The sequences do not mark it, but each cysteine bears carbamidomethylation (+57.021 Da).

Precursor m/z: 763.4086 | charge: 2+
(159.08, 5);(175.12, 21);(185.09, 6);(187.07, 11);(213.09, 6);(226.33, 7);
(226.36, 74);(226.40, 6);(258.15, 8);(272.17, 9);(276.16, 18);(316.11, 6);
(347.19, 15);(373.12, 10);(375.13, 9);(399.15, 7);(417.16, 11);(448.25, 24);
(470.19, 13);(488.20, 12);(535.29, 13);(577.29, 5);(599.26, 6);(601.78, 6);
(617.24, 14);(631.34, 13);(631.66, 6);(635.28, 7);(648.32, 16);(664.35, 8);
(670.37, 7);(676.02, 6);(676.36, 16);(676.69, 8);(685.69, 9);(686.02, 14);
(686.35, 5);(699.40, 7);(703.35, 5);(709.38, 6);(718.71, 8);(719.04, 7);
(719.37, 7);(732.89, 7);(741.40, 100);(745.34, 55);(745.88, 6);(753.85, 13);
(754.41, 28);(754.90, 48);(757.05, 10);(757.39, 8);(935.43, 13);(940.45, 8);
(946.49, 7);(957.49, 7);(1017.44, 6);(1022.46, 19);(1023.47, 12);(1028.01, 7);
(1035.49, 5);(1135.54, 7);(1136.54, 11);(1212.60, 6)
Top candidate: TPLGSISAENQRPR
Reliability: 90%
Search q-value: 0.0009
From protein: Protein TANC1 (TANC1, Q9C0D5)
Protein positions: 478-491
Stretches of unproven order: T1-P2, L3-I6, S7-E9, N10-R12
Explained peaks:
175.12: y1
272.17: y2
664.35: y12(2+)
670.37: y5
676.36: b13(2+)
709.38: b8-H2O
754.41: parent-H2O(2+)
754.90: parent-NH3(2+)
940.45: y8-NH3
957.49: y8

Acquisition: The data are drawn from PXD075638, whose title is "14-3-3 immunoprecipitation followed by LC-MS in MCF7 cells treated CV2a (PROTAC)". Sampled organism(s): Homo sapiens. Protease: trypsin. Note that the data were acquired on Orbitrap Exploris 480 with HCD fragmentation.